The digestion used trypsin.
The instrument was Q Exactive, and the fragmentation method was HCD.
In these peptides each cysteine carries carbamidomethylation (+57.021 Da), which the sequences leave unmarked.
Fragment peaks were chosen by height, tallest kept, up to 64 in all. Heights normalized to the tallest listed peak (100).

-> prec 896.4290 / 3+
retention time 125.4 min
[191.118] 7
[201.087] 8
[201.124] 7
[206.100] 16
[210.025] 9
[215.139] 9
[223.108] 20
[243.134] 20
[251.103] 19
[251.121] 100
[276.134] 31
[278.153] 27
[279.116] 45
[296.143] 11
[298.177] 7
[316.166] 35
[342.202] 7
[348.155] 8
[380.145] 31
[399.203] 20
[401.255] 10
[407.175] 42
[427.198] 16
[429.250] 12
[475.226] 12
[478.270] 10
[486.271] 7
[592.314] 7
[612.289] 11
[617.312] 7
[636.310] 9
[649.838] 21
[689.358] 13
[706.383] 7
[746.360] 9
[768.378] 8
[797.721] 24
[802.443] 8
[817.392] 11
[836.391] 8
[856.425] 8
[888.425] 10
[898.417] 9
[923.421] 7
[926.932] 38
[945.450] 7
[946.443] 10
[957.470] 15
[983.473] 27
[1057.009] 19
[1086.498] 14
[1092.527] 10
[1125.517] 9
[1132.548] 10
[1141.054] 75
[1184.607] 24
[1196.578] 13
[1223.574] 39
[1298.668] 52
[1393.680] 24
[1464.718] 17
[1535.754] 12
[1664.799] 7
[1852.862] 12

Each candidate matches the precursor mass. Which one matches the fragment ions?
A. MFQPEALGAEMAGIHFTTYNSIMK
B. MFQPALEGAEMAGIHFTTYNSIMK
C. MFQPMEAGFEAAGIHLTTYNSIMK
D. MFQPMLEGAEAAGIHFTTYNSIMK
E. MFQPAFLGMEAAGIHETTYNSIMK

Answer: E
Totals of matched b and y ions: 11 for A, 12 for B, 10 for C, 9 for D and 19 for E.

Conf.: 99%
Explained peaks:
251.121 a2
1141.054 y21^2
279.116 b2
407.175 b3
926.932 y17^2
316.166 PAF internal
276.134 FQ internal
983.473 y18^2
278.153 y2
1393.680 y12
1057.009 y19^2
957.470 y8
429.250 PAFL internal
1535.754 y14
1852.862 y17
612.289 y10^2
478.270 y4
1092.527 y20^2
1132.548 y21-NH3^2
898.417 y16^2
201.087 EA internal
768.378 y14^2
856.425 y7
1664.799 y15
592.314 y5
486.271 PAFLG internal
617.312 PAFLGM internal
201.124 SI internal